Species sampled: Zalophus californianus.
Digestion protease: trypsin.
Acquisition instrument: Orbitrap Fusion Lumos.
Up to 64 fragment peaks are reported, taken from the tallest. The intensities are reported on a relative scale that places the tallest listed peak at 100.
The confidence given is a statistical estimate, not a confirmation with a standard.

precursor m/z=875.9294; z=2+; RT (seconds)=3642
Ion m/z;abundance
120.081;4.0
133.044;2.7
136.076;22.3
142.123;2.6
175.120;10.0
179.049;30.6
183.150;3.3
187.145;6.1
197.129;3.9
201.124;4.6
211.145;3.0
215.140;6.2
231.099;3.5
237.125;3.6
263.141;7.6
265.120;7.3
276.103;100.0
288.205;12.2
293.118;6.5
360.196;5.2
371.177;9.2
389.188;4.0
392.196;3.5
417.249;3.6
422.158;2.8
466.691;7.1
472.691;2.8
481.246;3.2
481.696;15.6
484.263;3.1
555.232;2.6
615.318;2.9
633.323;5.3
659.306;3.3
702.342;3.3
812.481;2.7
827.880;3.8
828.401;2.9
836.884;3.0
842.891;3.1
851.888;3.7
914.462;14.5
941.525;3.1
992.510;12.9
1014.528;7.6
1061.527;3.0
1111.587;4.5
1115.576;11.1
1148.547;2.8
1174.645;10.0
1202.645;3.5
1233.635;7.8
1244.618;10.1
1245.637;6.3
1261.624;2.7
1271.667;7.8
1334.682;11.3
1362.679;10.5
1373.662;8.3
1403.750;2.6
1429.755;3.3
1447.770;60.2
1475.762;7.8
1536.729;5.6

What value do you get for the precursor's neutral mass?
1749.844 Da; that is (m/z − 1.00728) times 2.

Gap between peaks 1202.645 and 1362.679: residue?
It works out to 160.034, which fits cysteine (C) with carbamidomethylation (residue mass 160.031).

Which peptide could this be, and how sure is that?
{"LTYEETVRPIC[Carbamidomethyl]LPC[Carbamidomethyl]": 0.99}

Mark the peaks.
mz,ion
179.05,y1
276.10,y2
389.19,y3
1014.53,y8
1115.58,y9
1244.62,y10
1373.66,y11
1536.73,y12
215.14,b2
992.51,b8
1202.65,b10
1362.68,b11
1475.76,b12
371.18,y3-H2O
197.13,b2-H2O
360.20,b3-H2O
187.15,a2
1174.65,a10
1334.68,a11
1447.77,a12
183.15,int(PI-CO)
201.12,int(TV)
211.15,int(PI)
231.10,int(ET)
237.13,int(TY-CO)
265.12,int(TY)
422.16,int(YEE)
484.26,int(PIC[Carbamidomethyl]L)
133.04,Imm-C(cam)
136.08,Imm-Y

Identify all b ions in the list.
b2, b8, b10, b11 and b12.

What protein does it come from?
Complement factor B (CFB, A0A6J2DV32), residues 586 to 599.

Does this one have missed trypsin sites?
Count: 0.